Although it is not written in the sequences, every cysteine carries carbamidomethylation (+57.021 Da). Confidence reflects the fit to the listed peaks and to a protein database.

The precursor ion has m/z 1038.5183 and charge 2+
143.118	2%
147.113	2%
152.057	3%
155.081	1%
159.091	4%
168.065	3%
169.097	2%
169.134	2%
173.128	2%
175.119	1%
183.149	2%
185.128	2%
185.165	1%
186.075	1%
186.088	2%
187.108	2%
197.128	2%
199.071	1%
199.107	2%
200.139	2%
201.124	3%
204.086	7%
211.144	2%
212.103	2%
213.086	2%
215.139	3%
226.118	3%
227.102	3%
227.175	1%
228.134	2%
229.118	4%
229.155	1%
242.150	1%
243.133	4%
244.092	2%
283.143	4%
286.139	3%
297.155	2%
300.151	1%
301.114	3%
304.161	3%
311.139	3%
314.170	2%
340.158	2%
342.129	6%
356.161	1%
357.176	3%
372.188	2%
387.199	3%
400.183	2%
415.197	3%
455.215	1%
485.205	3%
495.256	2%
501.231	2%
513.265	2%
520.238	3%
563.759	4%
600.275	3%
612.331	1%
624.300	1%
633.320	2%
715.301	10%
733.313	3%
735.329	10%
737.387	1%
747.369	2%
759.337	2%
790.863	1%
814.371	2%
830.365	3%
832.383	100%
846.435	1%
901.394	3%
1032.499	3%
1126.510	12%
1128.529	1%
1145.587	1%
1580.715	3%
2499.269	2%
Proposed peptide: GEVAYIDGQVLVPPGYGQDV [90%]
Calculated mass: 2075.0211 Da; Precursor error: +0.4 ppm; Share of listed intensity explained: 52%; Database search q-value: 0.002; From protein: Multifunctional protein CAD (Cad, B2RQC6); Species: Mus musculus; Peptide ends: one end was not made by the enzyme
Assignments:
internal PG	155.081
internal VP-CO	169.134
internal GQ	186.088
internal VP	197.128
internal QV-CO	200.139
internal EV-CO	201.124
internal QV	228.134
internal EV	229.118
internal QD	244.092
b3	286.139
internal DGQ	301.114
b4	357.176
y4-H2O	400.183
internal PPGY	415.197
b5	520.238
internal PPGYGQ	600.275
b6	633.320
y7	735.329
y8-H2O	814.371
y8	832.383
b10	1032.499
b11	1145.587

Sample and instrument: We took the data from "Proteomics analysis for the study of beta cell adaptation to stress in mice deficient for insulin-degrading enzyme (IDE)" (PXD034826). Sample origin: Mus musculus. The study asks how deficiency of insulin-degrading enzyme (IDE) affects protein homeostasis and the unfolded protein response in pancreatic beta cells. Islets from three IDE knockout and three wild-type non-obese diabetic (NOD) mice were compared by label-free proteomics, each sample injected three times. Recorded for this sample: strain: NOD; material: pancreatic islets. Protein cleavage by trypsin. Instrument used: timsTOF. Fragment m/z values are singly charged equivalents where a charge could be assigned, and as recorded otherwise.